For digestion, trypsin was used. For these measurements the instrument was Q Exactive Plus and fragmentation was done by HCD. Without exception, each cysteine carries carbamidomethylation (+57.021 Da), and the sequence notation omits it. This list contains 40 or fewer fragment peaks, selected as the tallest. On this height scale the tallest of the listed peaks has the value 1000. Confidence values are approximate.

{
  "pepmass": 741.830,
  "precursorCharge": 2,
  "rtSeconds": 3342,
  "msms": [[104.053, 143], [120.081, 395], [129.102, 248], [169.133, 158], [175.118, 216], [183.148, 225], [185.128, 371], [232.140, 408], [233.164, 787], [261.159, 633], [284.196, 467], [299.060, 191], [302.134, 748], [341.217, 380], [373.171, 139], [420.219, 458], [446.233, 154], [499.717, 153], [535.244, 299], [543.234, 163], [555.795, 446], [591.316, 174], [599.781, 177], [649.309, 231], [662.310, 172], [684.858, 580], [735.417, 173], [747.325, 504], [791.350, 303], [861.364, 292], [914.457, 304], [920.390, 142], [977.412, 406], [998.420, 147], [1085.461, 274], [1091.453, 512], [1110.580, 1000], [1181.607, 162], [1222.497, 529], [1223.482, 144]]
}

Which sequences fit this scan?
IFMNGEETDVDGR
Chance of being right: 99%
Not ruled out: none close

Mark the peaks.
104.05 (imm(M)); 120.08 (imm(F)); 175.12 (y1); 232.14 (y2); 233.16 (a2); 261.16 (b2); 446.23 (y4); 662.31 (y6); 791.35 (y7); 920.39 (y8); 977.41 (y9); 1091.45 (y10); 1222.50 (y11)